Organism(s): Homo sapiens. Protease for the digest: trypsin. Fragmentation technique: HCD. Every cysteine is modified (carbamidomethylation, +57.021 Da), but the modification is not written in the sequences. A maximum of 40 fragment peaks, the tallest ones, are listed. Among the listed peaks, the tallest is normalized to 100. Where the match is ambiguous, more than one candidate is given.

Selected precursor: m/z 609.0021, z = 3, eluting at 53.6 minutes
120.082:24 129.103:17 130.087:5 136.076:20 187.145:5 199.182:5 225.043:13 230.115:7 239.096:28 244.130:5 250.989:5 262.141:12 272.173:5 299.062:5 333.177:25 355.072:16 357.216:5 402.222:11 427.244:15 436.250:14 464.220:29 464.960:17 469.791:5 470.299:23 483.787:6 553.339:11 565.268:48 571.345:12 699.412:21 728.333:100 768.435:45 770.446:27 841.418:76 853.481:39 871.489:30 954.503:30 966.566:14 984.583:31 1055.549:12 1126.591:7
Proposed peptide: KDLITQATLLYTMADK
How sure: 0.99
Formula: C81H137N19O26S
Matched intensity: 78%
Bonds covered: 13 of 15
Protein match: RNA polymerase-associated protein CTR9 homolog (CTR9, Q6PD62)
Location: 107-122
Protein's organism: Homo sapiens
Observed mass: 1823.984 Da
Order taken from the database: K1-D2, D15-K16
Fragment annotation:
120.082 24 ?
129.103 17 y1-H2O
130.087 5 y1-NH3
136.076 20 immonium Y
187.145 5 ?
199.182 5 ?
225.043 13 ?
230.115 7 int(TQ)
239.096 28 ?
244.130 5 b2
250.989 5 ?
262.141 12 y2
272.173 5 ?
299.062 5 ?
333.177 25 y3
355.072 16 ?
357.216 5 b3
402.222 11 ?
427.244 15 b8-H2O²⁺
436.250 14 b8²⁺
464.220 29 y4
464.960 17 ?
469.791 5 ?
470.299 23 b4
483.787 6 b9-H2O²⁺
553.339 11 b5-H2O
565.268 48 y5
571.345 12 b5
699.412 21 b6
728.333 100 y6
768.435 45 ?
770.446 27 b7
841.418 76 y7
853.481 39 b8-H2O
871.489 30 b8
954.503 30 y8
966.566 14 b9-H2O
984.583 31 b9
1055.549 12 y9
1126.591 7 y10